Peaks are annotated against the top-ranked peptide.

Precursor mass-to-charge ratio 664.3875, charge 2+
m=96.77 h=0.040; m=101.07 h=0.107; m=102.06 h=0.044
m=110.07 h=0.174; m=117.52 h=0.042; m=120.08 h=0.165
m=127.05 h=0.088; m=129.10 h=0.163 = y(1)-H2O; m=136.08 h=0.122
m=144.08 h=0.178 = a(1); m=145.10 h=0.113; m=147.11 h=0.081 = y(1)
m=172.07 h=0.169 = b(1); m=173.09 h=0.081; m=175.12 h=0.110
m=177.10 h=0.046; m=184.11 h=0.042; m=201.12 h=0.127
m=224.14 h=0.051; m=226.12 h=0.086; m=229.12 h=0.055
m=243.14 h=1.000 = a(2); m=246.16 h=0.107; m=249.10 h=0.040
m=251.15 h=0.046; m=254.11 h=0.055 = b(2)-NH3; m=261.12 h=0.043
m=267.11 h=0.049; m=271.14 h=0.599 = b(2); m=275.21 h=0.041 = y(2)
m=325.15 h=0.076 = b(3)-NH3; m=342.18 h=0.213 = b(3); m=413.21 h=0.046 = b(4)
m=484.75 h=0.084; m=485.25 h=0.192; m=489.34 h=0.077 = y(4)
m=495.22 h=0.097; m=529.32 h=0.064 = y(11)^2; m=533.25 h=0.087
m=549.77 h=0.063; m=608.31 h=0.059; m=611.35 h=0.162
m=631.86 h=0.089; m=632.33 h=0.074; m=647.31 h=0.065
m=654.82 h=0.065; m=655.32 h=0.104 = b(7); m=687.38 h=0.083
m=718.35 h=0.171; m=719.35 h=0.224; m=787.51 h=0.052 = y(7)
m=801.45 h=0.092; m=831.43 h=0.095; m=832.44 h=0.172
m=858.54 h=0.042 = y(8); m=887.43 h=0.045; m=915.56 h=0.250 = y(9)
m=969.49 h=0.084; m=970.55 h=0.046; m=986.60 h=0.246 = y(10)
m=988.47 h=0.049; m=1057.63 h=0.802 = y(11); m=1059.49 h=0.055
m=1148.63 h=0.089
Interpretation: [+57.0215]-NVAAGANAITLKK
Reliability: 75%
Neutral mass: 1326.760 Da

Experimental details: Recorded for this sample: organism: Synechococcus; treatment: cyanophage infection. Protease used: trypsin. Acquisition: HCD on Q Exactive.